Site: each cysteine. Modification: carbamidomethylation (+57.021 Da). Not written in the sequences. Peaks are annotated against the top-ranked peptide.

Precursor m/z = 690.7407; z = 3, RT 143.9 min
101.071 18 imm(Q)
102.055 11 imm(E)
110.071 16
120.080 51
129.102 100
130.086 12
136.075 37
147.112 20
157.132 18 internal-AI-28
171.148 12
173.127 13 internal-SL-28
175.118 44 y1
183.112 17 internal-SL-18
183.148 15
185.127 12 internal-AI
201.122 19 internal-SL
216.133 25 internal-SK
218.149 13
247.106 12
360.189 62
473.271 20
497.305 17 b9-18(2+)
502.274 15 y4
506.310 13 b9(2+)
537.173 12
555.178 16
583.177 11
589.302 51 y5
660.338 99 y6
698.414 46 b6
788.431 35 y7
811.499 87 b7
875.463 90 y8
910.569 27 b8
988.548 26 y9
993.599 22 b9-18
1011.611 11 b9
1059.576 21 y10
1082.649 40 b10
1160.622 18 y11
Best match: IRVESLLVTAISKASAQQR
Match confidence: confident, 99%
Elemental formula: C89H160N28O28 | Theoretical neutral mass: 2069.1957 Da | Precursor mass error: +2.2 ppm | Source protein: ATP-dependent RNA helicase DHX15 (DHX15, O43143) | Protein positions: 451-469 | Taxon: Homo sapiens | Measured neutral mass: 2069.200 Da | Order not shown by the fragments: I1-L6, A16-Q18

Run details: Sample origin: Homo sapiens. enzyme=trypsin. The data were collected using HCD fragmentation.